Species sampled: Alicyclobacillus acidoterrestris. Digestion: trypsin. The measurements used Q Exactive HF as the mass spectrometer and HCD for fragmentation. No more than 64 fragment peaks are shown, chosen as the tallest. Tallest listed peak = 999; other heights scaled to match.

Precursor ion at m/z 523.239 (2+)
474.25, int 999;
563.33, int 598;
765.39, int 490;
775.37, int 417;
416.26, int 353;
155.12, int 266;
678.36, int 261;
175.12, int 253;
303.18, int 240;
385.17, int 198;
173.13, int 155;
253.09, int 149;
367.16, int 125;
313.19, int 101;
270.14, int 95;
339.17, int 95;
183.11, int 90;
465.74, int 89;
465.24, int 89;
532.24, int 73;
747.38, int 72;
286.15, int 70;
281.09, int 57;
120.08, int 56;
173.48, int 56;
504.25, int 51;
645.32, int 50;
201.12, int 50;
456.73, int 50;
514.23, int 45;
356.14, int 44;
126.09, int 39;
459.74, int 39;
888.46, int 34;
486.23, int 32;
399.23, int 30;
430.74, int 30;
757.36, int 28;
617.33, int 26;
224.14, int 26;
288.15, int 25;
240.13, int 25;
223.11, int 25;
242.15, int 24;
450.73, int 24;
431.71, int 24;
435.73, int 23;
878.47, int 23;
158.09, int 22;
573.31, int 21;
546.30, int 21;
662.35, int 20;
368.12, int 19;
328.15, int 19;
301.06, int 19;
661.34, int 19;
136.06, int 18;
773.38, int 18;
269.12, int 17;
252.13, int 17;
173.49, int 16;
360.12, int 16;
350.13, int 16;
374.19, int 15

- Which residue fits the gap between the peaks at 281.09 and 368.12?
  The interval measures 87.03 and matches serine (S), residue mass 87.03.

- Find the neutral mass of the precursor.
  It is 1044.463 Da, since (m/z − 1.00728) × 2 gives that value.

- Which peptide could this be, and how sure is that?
  S(ph)LSDFLQR
Est. probability: 99%
Competing matches: none close

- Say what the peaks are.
  120.08 imm F, 158.09 y1-NH3, 173.13 internal LS-CO, 175.12 y1, 183.11 b2-H3PO4, 201.12 internal LS, 242.15 internal LQ, 253.09 a2, 270.14 b3-H3PO4, 281.09 b2, 286.15 y2-NH3, 303.18 y2, 350.13 internal SDF, 368.12 b3, 374.19 y6-H2O 2+, 385.17 b4-H3PO4, 399.23 y3-NH3, 416.26 y3, 430.74 y7-H2O 2+, 474.25 precursor-H3PO4 2+, 504.25 internal DFLQ, 514.23 precursor-H2O 2+, 532.24 b5-H3PO4, 546.30 y4-NH3, 563.33 y4, 645.32 b6-H3PO4, 678.36 y5, 747.38 y6-H2O, 765.39 y6, 773.38 b7-H3PO4, 878.47 y7

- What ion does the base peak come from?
  The peak at m/z 474.25 is precursor-H3PO4 2+: the whole peptide after loss of phosphoric acid.

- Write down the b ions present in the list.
  b2 and b3.